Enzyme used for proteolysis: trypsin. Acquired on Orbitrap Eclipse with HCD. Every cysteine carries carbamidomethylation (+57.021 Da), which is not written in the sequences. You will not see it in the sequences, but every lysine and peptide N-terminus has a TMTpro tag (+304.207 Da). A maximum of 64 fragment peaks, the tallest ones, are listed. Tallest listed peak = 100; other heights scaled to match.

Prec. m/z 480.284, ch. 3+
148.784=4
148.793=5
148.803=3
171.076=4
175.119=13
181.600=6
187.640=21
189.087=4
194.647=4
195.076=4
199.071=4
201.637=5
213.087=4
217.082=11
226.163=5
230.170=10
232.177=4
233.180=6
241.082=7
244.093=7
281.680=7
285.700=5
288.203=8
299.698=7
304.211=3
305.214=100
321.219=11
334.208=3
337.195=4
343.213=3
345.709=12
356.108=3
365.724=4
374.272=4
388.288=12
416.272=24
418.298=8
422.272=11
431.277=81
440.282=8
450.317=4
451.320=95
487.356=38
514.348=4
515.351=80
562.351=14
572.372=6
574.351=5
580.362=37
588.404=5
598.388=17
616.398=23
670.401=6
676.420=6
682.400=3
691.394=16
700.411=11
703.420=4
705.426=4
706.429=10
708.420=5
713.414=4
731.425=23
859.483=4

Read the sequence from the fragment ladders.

The precursor at m/z 480.284, charge 3+, has a neutral mass of 1437.830 Da.

The y-ion series, read from the C-terminus, with a start of 19.018 (water plus a proton):
y1 451.320: +432.302 = K(+304.21)
y2 580.362: +129.042 = E
y3 708.420: +128.058 = Q
The gap from the last y ion to the whole peptide (MH+) is 730.42, which corresponds to unidentified residues

We read the b series from the N-terminus, starting from a proton (1.007):
b2 515.351: +514.344 = maybe L/I + P, after taking off the terminal +304.21; order not shown
b3 616.398: +101.047 = T
b4 731.425: +115.027 = D
b5 859.483: +128.058 = Q
From the end of the b ladder to the whole peptide (MH+, less water): 561.34 = maybe E + K(+304.21); order not shown

Sequence with mass gaps: <gap 514.344>TDQEK.

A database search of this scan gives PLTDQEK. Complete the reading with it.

(+304.21)-PL weighs 514.344, for the gap of 514.344.
The whole peptide comes to 1437.832 Da, against 1437.830 measured.

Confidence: 0.98
Annotated peaks: 189.087 = internal-TD-CO; 199.071 = internal-TD-H2O; 217.082 = internal-TD; 226.163 = y1++; 244.093 = internal-DQ; 281.680 = y2-H2O++; 305.214 = intact tag; 345.709 = y3-H2O++; 374.272 = a1; 451.320 = y1; 487.356 = a2; 515.351 = b2; 562.351 = y2-H2O; 580.362 = y2; 588.404 = a3; 598.388 = b3-H2O; 616.398 = b3; 691.394 = y3-NH3; 708.420 = y3; 713.414 = b4-H2O; 731.425 = b4; 859.483 = b5